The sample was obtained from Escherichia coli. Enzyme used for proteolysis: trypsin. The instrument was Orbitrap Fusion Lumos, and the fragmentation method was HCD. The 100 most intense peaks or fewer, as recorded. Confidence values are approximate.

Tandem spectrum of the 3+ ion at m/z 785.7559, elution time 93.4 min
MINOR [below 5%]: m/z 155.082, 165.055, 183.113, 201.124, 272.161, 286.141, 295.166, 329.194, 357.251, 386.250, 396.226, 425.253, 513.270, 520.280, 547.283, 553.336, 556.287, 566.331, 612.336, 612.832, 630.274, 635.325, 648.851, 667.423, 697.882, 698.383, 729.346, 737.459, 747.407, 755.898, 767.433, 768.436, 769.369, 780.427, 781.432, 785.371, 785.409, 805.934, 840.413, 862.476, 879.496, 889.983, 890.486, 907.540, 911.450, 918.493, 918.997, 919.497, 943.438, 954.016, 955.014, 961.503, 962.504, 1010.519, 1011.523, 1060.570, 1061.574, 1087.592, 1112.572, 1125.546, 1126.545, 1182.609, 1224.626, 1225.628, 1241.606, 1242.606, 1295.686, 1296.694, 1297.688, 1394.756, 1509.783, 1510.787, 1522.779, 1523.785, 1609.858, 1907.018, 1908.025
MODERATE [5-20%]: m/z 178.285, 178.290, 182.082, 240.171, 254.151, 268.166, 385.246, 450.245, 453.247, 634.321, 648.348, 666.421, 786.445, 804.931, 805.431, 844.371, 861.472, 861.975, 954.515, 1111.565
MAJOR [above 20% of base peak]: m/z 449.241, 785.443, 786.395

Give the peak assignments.
182.082 y1, 295.166 y2, 449.241 y4, 520.280 y5, 634.321 y7, 747.407 y8, 961.503 y10, 1060.570 y11, 201.124 b2, 272.161 b3, 385.246 b4, 553.336 b6, 666.421 b7, 737.459 b8, 1111.565 b12, 1295.686 b14, 1394.756 b15, 1509.783 b16, 1907.018 b21, 183.113 b2-H2O, 254.151 b3-H2O, 357.251 a4, 268.166 PGI internal, 286.141 AVD internal, 386.250 b4+i, 450.245 y4+i, 635.325 y7+i, 667.423 b7+i, 962.504 y10+i, 1061.574 y11+i, 1112.572 b12+i, 1296.694 b14+i, 1297.688 b14+2i, 1510.787 b16+i, 1908.025 b21+i

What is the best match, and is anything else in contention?
VTALPAIADDSGLAVDVLGGAPGIY
Estimated probability: 99%
Alternatives: none found

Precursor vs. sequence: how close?
Theory gives m/z 785.7529; the error is then +3.8 ppm.

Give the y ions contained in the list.
y1, y2, y4, y5, y7, y8, y10 and y11.